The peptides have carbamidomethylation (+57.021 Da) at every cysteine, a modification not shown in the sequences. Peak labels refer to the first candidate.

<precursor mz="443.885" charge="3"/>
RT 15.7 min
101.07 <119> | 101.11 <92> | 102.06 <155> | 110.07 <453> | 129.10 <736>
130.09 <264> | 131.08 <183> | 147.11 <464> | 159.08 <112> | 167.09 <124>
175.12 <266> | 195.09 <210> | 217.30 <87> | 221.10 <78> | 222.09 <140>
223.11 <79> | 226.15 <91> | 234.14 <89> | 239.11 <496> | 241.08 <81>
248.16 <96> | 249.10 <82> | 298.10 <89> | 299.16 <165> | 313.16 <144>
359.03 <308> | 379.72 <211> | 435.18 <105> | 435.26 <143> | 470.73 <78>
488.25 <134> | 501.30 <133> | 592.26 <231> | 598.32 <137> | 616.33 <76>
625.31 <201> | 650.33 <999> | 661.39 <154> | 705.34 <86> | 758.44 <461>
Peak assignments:
147.11: y1 +K
592.26: y5
705.34: y6 +L
488.25: b4
625.31: b5 +H
313.16: b5(2+)
470.73: b8(2+) +LSD
129.10: y1-H2O
130.09: y1-NH3
101.07: imm. Q
101.11: imm. K
102.06: imm. E
110.07: imm. H
Possible sequences: {"TRTEHLSDQDK": "99%"}
PTMs: none
Elemental formula: C53H88N18O22
Share of listed intensity explained: 38%
Cleavages seen: 5 of 10
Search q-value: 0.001
Source protein: Ankyrin repeat domain-containing protein 13D (ANKRD13D, Q6ZTN6)
Protein positions: 279-289
Protein's organism: Homo sapiens
Residues whose order the peaks leave open: T1-E4, S7-D8, Q9-D10

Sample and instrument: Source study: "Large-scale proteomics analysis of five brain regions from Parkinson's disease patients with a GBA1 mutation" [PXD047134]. The sample derives from Homo sapiens. Sample conditions: material: brain tissue; clinical group: idiopathic Parkinson's disease. The protease used was trypsin. How were the spectra acquired? On Q Exactive HF, using HCD.